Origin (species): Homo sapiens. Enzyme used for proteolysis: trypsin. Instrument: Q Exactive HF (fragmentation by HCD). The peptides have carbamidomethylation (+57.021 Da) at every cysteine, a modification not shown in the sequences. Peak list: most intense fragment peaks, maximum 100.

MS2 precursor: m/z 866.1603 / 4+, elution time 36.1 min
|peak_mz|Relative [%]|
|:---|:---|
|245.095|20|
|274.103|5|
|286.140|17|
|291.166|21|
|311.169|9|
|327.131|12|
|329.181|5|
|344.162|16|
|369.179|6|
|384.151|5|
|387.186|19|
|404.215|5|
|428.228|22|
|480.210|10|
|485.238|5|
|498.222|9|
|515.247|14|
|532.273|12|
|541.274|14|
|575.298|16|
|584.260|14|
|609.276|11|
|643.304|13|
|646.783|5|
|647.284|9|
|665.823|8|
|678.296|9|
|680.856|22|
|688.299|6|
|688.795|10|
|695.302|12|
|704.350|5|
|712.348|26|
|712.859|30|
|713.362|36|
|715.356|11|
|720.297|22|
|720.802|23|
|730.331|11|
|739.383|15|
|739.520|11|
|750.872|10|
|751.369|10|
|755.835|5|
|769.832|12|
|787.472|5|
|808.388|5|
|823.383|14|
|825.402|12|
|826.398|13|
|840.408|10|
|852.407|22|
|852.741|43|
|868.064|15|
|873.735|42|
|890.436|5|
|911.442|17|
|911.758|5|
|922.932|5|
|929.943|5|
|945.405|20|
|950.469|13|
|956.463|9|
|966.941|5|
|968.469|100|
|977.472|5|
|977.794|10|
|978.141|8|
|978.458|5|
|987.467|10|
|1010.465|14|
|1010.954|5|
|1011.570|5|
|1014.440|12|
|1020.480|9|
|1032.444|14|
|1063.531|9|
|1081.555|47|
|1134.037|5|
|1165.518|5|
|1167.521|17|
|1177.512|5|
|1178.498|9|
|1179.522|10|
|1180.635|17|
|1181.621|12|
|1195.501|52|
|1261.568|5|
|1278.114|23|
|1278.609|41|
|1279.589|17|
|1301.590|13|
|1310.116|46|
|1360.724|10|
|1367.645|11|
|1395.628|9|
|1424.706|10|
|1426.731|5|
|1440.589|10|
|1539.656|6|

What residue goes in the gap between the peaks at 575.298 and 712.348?
Subtraction gives 137.050, which matches the residue mass of histidine (H) (137.059).

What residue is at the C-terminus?
Lysine, symbol K.

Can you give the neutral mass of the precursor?
3460.612 Da, obtained as 4 × (m/z − 1.00728).

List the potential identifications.
LGDTQQSIPGNEERFDSYPM(+15.99)VLGAQHFHSGK [high, 99%]

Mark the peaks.
245.095 [int. PM(+15.99)], 274.103 [int. GDT], 286.140 [b(3)], 291.166 [y(3)], 311.169 [int. QSI-H2O], 329.181 [int. QSI], 344.162 [int. PM(+15.99)V], 369.179 [b(4)-H2O], 387.186 [b(4)], 428.228 [y(4)], 498.222 [b(5)-NH3], 515.247 [b(5)], 532.273 [y(10)-H2O(2+)], 541.274 [y(10)(2+)], 575.298 [y(5)], 643.304 [b(6)], 680.856 [y(13)-CH4SO(2+)], 704.350 [y(13)-NH3(2+)], 712.348 [y(6)], 712.859 [y(13)(2+)], 713.362 [y(13)(2+) 13C], 730.331 [b(7)], 823.383 [y(7)-NH3], 825.402 [b(8)-H2O], 826.398 [b(8)-NH3], 840.408 [y(7)], 873.735 [y(23)(3+)], 911.442 [y(8)], 950.469 [y(9)-H2O], 968.469 [y(9)], 1010.465 [b(18)-H2O(2+)], 1010.954 [b(18)-NH3(2+)], 1063.531 [y(10)-H2O], 1081.555 [y(10)], 1167.521 [y(20)-NH3(2+)], 1180.635 [y(11)], 1261.568 [y(22)(2+)], 1278.114 [y(23)-CH4SO(2+)], 1278.609 [y(23)-CH4SO(2+) 13C], 1301.590 [y(23)-NH3(2+)], 1310.116 [y(23)(2+)], 1424.706 [y(13)]

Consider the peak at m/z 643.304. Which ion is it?
Peak m/z 643.304 -> b(6): the first 6 residues (LGDTQQ), charge 1+.

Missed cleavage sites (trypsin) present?
Cleavage did not occur after R14; the total is 1.

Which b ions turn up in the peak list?
b3, b4, b5, b6 and b7.